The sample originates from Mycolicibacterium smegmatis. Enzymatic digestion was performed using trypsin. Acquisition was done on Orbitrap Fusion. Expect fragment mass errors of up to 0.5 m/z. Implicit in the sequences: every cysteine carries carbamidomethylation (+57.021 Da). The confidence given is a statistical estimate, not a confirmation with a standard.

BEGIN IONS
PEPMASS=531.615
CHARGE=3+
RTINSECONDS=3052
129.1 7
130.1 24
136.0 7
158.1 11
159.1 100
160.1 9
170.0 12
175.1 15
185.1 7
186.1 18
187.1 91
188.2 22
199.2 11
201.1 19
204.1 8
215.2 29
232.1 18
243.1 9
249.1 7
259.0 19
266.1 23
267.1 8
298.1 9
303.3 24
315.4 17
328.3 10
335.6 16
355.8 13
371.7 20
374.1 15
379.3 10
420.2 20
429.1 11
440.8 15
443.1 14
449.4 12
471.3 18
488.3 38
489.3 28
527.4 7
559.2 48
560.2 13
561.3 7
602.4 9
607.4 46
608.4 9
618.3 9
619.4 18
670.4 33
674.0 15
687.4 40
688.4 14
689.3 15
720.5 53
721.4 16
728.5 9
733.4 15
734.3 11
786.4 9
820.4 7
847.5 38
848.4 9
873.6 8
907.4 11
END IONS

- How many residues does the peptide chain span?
  14 residues.

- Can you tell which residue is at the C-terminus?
  Arginine, i.e. R.

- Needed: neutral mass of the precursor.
  The expression (m/z − 1.00728) × 3 evaluates to 1591.823 Da.

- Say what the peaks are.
  y1 +R at 175.1, y2 +G at 232.1, y3 +A at 303.3, y4 +A at 374.1, y5 +N at 488.3, y6 +A at 559.2, y7 +Q at 687.4, y8 +W at 873.6, y13²⁺ at 728.5, b2 +HQ at 266.1, b3 +L at 379.3, b5 +VE at 607.4, b6 +I at 720.5, y1-NH3 at 158.1, y2-NH3 at 215.2, y5-NH3 at 471.3, y7-NH3 at 670.4, b2-NH3 at 249.1, imm W at 159.1, y6 13C at 560.2, b5 13C at 608.4, y7 13C at 688.4, b6 13C at 721.4

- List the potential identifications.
  HQLVEIWQANAAGR
Confidence: 0.99